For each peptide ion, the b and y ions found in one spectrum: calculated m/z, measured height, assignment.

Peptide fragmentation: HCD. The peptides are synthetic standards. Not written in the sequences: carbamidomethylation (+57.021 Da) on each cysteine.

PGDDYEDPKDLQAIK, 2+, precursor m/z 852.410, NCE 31
    Mz:147.11, h:17, label:y1
    Mz:155.08, h:4, label:b2
    Mz:260.20, h:16, label:y2
    Mz:270.11, h:18, label:b3
    Mz:331.23, h:15, label:y3
    Mz:385.14, h:47, label:b4
    Mz:456.78, h:4, label:y8++
    Mz:459.29, h:6, label:y4
    Mz:548.20, h:14, label:b5
    Mz:566.73, h:3, label:b10++
    Mz:572.38, h:16, label:y5
    Mz:623.27, h:2, label:b11++
    Mz:660.35, h:6, label:y11++
    Mz:677.24, h:22, label:b6
    Mz:687.30, h:2, label:b12++
    Mz:687.40, h:8, label:y6
    Mz:717.86, h:11, label:y12++
    Mz:722.82, h:14, label:b13++
    Mz:775.37, h:8, label:y13++
    Mz:779.36, h:6, label:b14++
    Mz:792.27, h:100, label:b7
    Mz:803.88, h:10, label:y14++
    Mz:815.50, h:3, label:y7
    Mz:912.55, h:98, label:y8
    Mz:1017.42, h:3, label:b9
    Mz:1027.58, h:16, label:y9
    Mz:1132.44, h:9, label:b10
    Mz:1156.62, h:13, label:y10
    Mz:1245.53, h:3, label:b11
    Mz:1319.68, h:9, label:y11
    Mz:1373.59, h:5, label:b12
    Mz:1434.71, h:2, label:y12
    Mz:1444.62, h:9, label:b13
    Mz:1557.71, h:4, label:b14
    Mz:1606.76, h:2, label:y14

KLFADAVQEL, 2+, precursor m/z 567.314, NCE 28
    Mz:132.10, h:40, label:y1
    Mz:242.19, h:3, label:b2
    Mz:261.14, h:16, label:y2
    Mz:323.68, h:3, label:b6++
    Mz:373.22, h:8, label:b7++
    Mz:389.20, h:12, label:y3
    Mz:389.25, h:7, label:b3
    Mz:437.25, h:7, label:b8++
    Mz:460.29, h:8, label:b4
    Mz:488.27, h:2, label:y4
    Mz:501.77, h:6, label:b9++
    Mz:575.32, h:16, label:b5
    Mz:646.36, h:63, label:b6
    Mz:745.42, h:100, label:b7
    Mz:873.48, h:72, label:b8
    Mz:1002.53, h:32, label:b9

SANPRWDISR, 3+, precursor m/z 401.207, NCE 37
    Mz:159.08, h:20, label:b2
    Mz:175.12, h:100, label:y1
    Mz:262.15, h:12, label:y2
    Mz:375.24, h:61, label:y3
    Mz:414.19, h:1, label:b7++
    Mz:416.72, h:4, label:y6++
    Mz:465.25, h:42, label:y7++
    Mz:490.26, h:14, label:y4
    Mz:522.27, h:15, label:y8++
    Mz:557.79, h:5, label:y9++
    Mz:676.34, h:27, label:y5

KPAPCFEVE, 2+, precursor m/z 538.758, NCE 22
    Mz:148.06, h:69, label:y1
    Mz:226.15, h:9, label:b2
    Mz:247.13, h:44, label:y2
    Mz:277.64, h:1, label:b5++
    Mz:297.19, h:18, label:b3
    Mz:351.18, h:2, label:b6++
    Mz:376.17, h:3, label:y3
    Mz:394.24, h:1, label:b4
    Mz:415.70, h:35, label:b7++
    Mz:465.23, h:35, label:b8++
    Mz:523.24, h:2, label:y4
    Mz:554.28, h:6, label:b5
    Mz:701.34, h:12, label:b6
    Mz:780.32, h:13, label:y6
    Mz:830.39, h:100, label:b7
    Mz:851.36, h:6, label:y7
    Mz:929.45, h:92, label:b8
    Mz:948.41, h:1, label:y8

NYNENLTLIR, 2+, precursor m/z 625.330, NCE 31
    Mz:175.12, h:20, label:y1
    Mz:278.11, h:29, label:b2
    Mz:288.20, h:11, label:y2
    Mz:392.16, h:7, label:b3
    Mz:401.29, h:15, label:y3
    Mz:486.78, h:1, label:y8++
    Mz:502.33, h:35, label:y4
    Mz:521.20, h:4, label:b4
    Mz:568.31, h:1, label:y9++
    Mz:615.42, h:19, label:y5
    Mz:635.24, h:1, label:b5
    Mz:729.46, h:37, label:y6
    Mz:748.33, h:1, label:b6
    Mz:858.50, h:39, label:y7
    Mz:962.46, h:1, label:b8
    Mz:972.55, h:100, label:y8
    Mz:1135.61, h:2, label:y9

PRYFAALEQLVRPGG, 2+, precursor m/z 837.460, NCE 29
    Mz:230.11, h:40, label:y3
    Mz:254.16, h:48, label:b2
    Mz:386.21, h:15, label:y4
    Mz:538.78, h:15, label:b9++
    Mz:598.37, h:8, label:y6
    Mz:635.33, h:7, label:b5
    Mz:706.37, h:9, label:b6
    Mz:722.91, h:100, label:b12++
    Mz:726.43, h:33, label:y7
    Mz:788.93, h:15, label:y14++
    Mz:819.45, h:11, label:b7
    Mz:855.47, h:11, label:y8
    Mz:948.49, h:26, label:b8
    Mz:968.55, h:9, label:y9
    Mz:1039.59, h:20, label:y10
    Mz:1110.63, h:17, label:y11
    Mz:1189.64, h:10, label:b10
    Mz:1257.69, h:14, label:y12
    Mz:1288.70, h:9, label:b11
    Mz:1420.76, h:30, label:y13

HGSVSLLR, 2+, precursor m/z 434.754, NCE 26
    Mz:175.12, h:15, label:y1
    Mz:195.09, h:29, label:b2
    Mz:282.12, h:5, label:b3
    Mz:288.20, h:1, label:y2
    Mz:381.19, h:1, label:b4
    Mz:488.32, h:10, label:y4
    Mz:581.30, h:4, label:b6
    Mz:587.39, h:9, label:y5
    Mz:674.42, h:38, label:y6
    Mz:694.39, h:2, label:b7
    Mz:731.44, h:100, label:y7